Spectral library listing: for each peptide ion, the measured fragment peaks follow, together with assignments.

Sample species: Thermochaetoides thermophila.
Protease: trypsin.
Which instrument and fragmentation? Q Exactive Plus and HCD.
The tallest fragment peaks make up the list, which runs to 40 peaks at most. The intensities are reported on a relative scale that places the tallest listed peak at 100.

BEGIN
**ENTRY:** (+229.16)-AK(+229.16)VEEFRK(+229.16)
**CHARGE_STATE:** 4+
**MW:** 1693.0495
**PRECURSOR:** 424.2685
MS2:
120.081 | 18 <Imm-F>
211.633 | 5
230.170 | 91 <tag ion>
322.187 | 17
329.736 | 11 <b2^2+>
340.225 | 93 <y3^2+>
365.272 | 7
376.275 | 39 <y1>
379.270 | 16 <b3^2+>
404.747 | 11 <y4^2+>
422.260 | 11
429.793 | 11
443.791 | 48 <b4^2+>
445.936 | 6
446.270 | 95
473.326 | 5
488.969 | 17
494.315 | 38
506.973 | 9
507.307 | 13
507.976 | 10
508.312 | 100 <b5^2+>
512.647 | 31
512.981 | 92
515.350 | 14 <y2-NH3>
519.270 | 5
522.315 | 8
581.848 | 7 <b6^2+>
589.839 | 6
590.339 | 17
620.343 | 15
654.387 | 5
662.419 | 6 <y3-NH3>
681.893 | 6
689.405 | 8
690.404 | 28
692.414 | 14
693.413 | 17
729.449 | 5
858.491 | 6
END
Confidence: 0.99

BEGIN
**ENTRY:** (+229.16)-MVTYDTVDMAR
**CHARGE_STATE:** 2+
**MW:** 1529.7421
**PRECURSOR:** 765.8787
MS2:
136.075 | 7 <Imm-Y>
158.092 | 10 <y1-NH3>
173.471 | 8
175.119 | 48 <y1>
229.129 | 11 <y2-NH3>
230.170 | 74 <tag ion>
246.155 | 7 <y2>
248.180 | 25
333.215 | 24 <a1>
360.169 | 10 <y3-NH3>
361.210 | 53 <b1>
376.276 | 8
377.196 | 100 <y3>
432.284 | 12 <a2>
460.278 | 34 <b2>
561.326 | 25 <b3>
632.831 | 13
692.339 | 78 <y6>
724.390 | 16 <b4>
743.864 | 16
756.868 | 11 <precursor-H2O^2+>
757.359 | 7 <precursor-NH3^2+>
757.439 | 11
807.367 | 10 <y7>
839.416 | 76 <b5>
922.452 | 9 <b6-H2O>
940.461 | 28 <b6>
970.427 | 14 <y8>
1039.531 | 11 <b7>
1071.476 | 43 <y9>
1154.558 | 79 <b8>
1170.545 | 43 <y10>
1285.596 | 10 <b9>
1301.580 | 17
1356.605 | 7
1358.603 | 7
1372.610 | 13
1373.613 | 40
1375.623 | 47
1376.625 | 65
END
Confidence: 0.99

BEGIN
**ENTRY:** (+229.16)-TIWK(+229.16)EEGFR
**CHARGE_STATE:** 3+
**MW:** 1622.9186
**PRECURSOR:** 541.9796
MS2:
110.071 | 20
120.080 | 11 <Imm-F>
158.092 | 7 <y1-NH3>
169.133 | 7
173.466 | 22
175.118 | 22 <y1>
214.155 | 44
230.170 | 28 <tag ion>
242.149 | 8
248.180 | 18
300.154 | 11
376.275 | 19
379.208 | 17 <y3>
444.301 | 10 <b2>
447.311 | 12
476.771 | 8
485.778 | 19
494.323 | 9 <b4^2+>
508.251 | 12 <y4>
535.976 | 10 <precursor-H2O^3+>
558.843 | 19 <b5^2+>
590.820 | 8 <y7^2+>
623.364 | 25 <b6^2+>
647.359 | 18 <y8^2+>
651.875 | 26 <b7^2+>
691.894 | 17
697.884 | 13
698.386 | 14
711.413 | 20
725.405 | 14 <b8^2+>
726.896 | 9
733.403 | 20
733.902 | 63
735.407 | 100
746.461 | 15
833.492 | 30
929.478 | 8
970.549 | 13
1309.663 | 7
1315.686 | 10
END
Confidence: 0.99

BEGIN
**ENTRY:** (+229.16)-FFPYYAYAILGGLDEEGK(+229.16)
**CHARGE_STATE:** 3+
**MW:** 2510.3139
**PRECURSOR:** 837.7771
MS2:
136.075 | 95 <Imm-Y>
173.461 | 8
173.470 | 25
207.112 | 6 <internal YA-CO>
228.134 | 5 <internal LGG>
230.170 | 11 <tag ion>
235.107 | 8 <internal YA>
376.274 | 12 <y1>
433.296 | 34 <y2>
474.246 | 38
509.764 | 52
524.305 | 14 <b2>
562.338 | 21 <y3>
577.361 | 5
591.295 | 18
626.815 | 9
643.363 | 7
643.863 | 10
691.381 | 26 <y4>
772.475 | 6
784.422 | 52 <b4>
806.407 | 39 <y5>
901.464 | 8
908.473 | 5
919.490 | 15 <y6>
925.988 | 5
947.484 | 30 <b5>
976.513 | 36 <y7>
979.510 | 14
982.524 | 7
1015.523 | 5 <y8-H2O>
1017.522 | 7
1018.522 | 100 <b6>
1033.534 | 76 <y8>
1146.618 | 25 <y9>
1181.583 | 17 <b7>
1252.619 | 36 <b8>
1281.583 | 5
1365.703 | 10 <b9>
1931.749 | 5
END
Confidence: 0.99

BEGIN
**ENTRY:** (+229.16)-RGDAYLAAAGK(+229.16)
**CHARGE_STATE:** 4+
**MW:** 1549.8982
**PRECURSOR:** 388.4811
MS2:
115.086 | 5 <internal AA-CO>
120.081 | 3
136.075 | 12 <Imm-Y>
143.081 | 3 <internal AA>
149.556 | 7
175.119 | 4
230.170 | 14 <tag ion>
247.125 | 4
279.663 | 30 <b3^2+>
315.181 | 17 <b4^2+>
358.907 | 4
365.238 | 4
376.275 | 28 <y1>
382.716 | 34
396.220 | 5
396.713 | 51 <b5^2+>
408.273 | 18
432.294 | 3
433.296 | 100 <y2>
439.258 | 39
452.762 | 8
453.255 | 61 <b6^2+>
473.326 | 4
474.776 | 10
488.274 | 3
488.774 | 48 <b7^2+>
504.334 | 35 <y3>
524.292 | 7 <b8^2+>
541.293 | 4 <b3-NH3>
558.320 | 6 <b3>
575.371 | 9 <y4>
612.330 | 7 <b4-NH3>
629.355 | 11 <b4>
764.425 | 10 <a5>
775.393 | 6 <b5-NH3>
792.420 | 34 <b5>
877.508 | 8 <a6>
905.504 | 12 <b6>
948.545 | 4 <a7>
976.541 | 6 <b7>
END
Confidence: 0.99

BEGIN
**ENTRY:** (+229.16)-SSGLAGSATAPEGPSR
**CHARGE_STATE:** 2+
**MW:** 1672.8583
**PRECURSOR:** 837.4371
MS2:
173.463 | 16
175.119 | 14 <y1>
230.170 | 47 <tag ion>
289.206 | 12 <a1>
317.202 | 29 <b1>
342.177 | 15 <y3-NH3>
399.198 | 20 <y4-NH3>
404.234 | 16 <b2>
416.225 | 100 <y4>
461.255 | 25 <b3>
546.344 | 22 <a4>
574.339 | 49 <b4>
625.293 | 32 <y6-NH3>
642.320 | 39 <y6>
645.377 | 43 <b5>
702.399 | 17 <b6>
713.356 | 19 <y7>
789.430 | 21 <b7>
814.404 | 17 <y8>
815.421 | 32
816.419 | 37
822.433 | 23
828.432 | 85 <precursor-H2O^2+>
829.406 | 13
860.469 | 23 <b8>
885.442 | 15 <y9>
961.514 | 49 <b9>
972.474 | 12 <y10>
1014.537 | 19 <b10-H2O>
1029.497 | 54 <y11>
1032.552 | 64 <b10>
1100.532 | 57 <y12>
1213.617 | 16 <y13>
1258.647 | 45 <b12>
1270.639 | 32 <y14>
1357.672 | 40 <y15>
1444.699 | 27
1515.740 | 21
1516.738 | 58
1519.748 | 71
END
Confidence: 0.99